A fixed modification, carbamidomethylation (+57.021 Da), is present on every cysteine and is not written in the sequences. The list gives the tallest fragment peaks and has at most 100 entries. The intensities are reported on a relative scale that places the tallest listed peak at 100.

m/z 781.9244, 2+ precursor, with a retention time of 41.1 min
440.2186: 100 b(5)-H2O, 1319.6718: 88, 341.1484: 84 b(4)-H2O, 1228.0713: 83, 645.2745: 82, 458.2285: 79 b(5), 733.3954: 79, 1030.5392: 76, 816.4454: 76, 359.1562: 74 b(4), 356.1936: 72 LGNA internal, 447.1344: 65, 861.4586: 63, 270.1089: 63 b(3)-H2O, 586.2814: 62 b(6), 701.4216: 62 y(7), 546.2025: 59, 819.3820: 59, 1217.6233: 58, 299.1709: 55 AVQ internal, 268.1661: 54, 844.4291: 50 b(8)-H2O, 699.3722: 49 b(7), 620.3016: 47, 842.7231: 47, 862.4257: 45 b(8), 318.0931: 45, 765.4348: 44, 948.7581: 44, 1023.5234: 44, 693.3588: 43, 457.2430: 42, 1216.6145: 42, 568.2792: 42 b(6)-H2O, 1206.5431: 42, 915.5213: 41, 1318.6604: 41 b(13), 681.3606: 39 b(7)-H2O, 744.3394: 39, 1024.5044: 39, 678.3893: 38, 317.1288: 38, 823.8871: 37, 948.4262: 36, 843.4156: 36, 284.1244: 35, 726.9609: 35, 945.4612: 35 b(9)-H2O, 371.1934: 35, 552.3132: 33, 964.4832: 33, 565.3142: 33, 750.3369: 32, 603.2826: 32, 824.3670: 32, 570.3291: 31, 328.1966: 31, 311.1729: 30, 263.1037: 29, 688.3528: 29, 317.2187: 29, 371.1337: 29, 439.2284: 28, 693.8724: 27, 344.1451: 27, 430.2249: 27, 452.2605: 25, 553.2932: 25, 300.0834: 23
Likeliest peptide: ESAAVQIYTLGNALL (confidence 90%)
Chemical formula: C70H115N17O23
Monoisotopic mass: 1561.8352 Da
Explained intensity: 30%
Cleavages seen: 6 of 14
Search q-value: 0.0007
Protein match: Tetratricopeptide repeat protein (MXAN_3218, Q1D7F6)
Residues: 110-124
Termini: one end was not made by the enzyme

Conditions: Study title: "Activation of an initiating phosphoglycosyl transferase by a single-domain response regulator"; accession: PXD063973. Material from Myxococcus xanthus DK 1622 was analysed. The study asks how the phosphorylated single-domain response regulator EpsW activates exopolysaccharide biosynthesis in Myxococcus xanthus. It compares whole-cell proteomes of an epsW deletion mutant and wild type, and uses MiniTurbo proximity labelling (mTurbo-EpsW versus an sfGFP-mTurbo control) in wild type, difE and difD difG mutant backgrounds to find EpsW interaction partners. Cells grown exponentially in 1% CTT broth; whole-cell SLS lysis, trypsin digest and DIA, or biotin labelling, streptavidin pull-down and on-bead digest with DDA; nanoLC C18, Orbitrap Exploris 480, HCD. Recorded for this sample: strain: DK1622 background; material: cells. For digestion, trypsin was used. Instrument used: Orbitrap Exploris 480. Fragmentation used: HCD.